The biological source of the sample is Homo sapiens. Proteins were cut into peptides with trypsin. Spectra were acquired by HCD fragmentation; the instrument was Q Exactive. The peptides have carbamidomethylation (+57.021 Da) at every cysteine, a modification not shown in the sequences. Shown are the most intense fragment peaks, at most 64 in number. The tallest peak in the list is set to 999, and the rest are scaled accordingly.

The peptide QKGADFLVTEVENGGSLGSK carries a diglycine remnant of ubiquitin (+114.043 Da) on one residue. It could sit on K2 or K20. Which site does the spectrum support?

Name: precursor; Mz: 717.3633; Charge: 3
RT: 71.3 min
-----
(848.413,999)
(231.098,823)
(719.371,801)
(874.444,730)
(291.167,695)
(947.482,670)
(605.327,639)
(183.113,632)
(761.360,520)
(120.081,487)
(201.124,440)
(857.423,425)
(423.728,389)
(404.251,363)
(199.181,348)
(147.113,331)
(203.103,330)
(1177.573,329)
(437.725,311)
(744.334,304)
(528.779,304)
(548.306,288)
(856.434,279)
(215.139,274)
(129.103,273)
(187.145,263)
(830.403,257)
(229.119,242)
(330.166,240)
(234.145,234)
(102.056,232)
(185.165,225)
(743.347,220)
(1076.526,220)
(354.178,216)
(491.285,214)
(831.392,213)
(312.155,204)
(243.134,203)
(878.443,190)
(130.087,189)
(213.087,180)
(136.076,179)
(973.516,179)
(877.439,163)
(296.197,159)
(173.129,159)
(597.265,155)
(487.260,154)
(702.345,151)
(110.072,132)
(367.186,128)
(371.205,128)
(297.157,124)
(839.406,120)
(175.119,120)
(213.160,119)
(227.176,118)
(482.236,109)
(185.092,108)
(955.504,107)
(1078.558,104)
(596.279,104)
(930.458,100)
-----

Localized to K2: QK[GG]GADFLVTEVENGGSLGSK. There is a fit between y3+ at 291.167, y9+ at 848.413 and y10+ at 947.482 and K2, and none between y3+ at 291.167, y9+ at 848.413 and y10+ at 947.482 and K20.

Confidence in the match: almost certain
Peak annotations: y1+ at 147.11; y2+ at 234.15; y3+ at 291.17; y4+ at 404.25; y5+ at 491.29; y6+ at 548.31; y7+ at 605.33; y8+ at 719.37; y9+ at 848.41; y10+ at 947.48; y11+ at 1076.53; y12+ at 1177.57; b2+ at 371.21; b6+ at 761.36; b7+ at 874.44; b7++ at 437.73; b8+ at 973.52; b8++ at 487.26; b15++ at 830.40; b17++ at 930.46; y1-H2O+ at 129.10; y1-NH3+ at 130.09; y8-NH3+ at 702.35; y9-NH3+ at 831.39; b2-NH3+ at 354.18; b4-NH3+ at 482.24; b5-H2O+ at 596.28; b5-NH3+ at 597.27; b6-H2O+ at 743.35; b6-NH3+ at 744.33; b7-H2O+ at 856.43; b7-NH3+ at 857.42; b8-H2O+ at 955.50; b9-H2O++ at 528.78; internal VT-CO at 173.13; internal VT-H2O at 183.11; internal LV-CO at 185.17; internal VT at 201.12; internal TE-CO at 203.10; internal TE-H2O at 213.09; internal LV at 213.16; internal EV at 229.12; internal TE at 231.10; internal VTE-H2O at 312.16; internal VTE at 330.17; imm. E at 102.06; imm. F at 120.08